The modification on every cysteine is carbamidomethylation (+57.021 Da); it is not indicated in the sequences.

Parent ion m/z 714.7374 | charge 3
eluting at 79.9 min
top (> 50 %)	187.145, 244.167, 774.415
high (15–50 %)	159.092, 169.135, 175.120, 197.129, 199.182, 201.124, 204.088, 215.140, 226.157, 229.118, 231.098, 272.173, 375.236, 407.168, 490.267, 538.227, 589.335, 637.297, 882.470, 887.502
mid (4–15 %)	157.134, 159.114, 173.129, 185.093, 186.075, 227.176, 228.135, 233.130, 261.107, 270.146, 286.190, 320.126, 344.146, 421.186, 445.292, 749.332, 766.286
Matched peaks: y1 +R = 175.120, y3 +SI = 375.236, y4 +D = 490.267, y5 +V = 589.335, y7 +GQ = 774.415, y8 +L = 887.502, b3-18 = 270.146, a2 = 159.114
Ranked matches: {"VSTLINKQEEILGQVDSIR": "90%"}
PTMs: none | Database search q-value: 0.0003 | Protein: HD-GYP domain-containing protein (KsCSTR_41550, Q1PXM8) | Position in protein: 140-158 | Protein's organism: Kuenenia stuttgartiensis | Order taken from the database: V1-I11, G13-Q14, S17-I18

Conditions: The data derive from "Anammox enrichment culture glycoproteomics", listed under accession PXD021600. The study's record names Candidatus Kuenenia stuttgartensis and Candidatus Brocadia sapporoensis. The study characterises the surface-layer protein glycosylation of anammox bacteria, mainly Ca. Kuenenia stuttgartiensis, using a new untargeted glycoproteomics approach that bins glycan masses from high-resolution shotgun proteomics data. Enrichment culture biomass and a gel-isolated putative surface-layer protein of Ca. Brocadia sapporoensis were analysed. Proteins were digested with trypsin. Spectra were acquired by HCD fragmentation; the instrument was Q Exactive.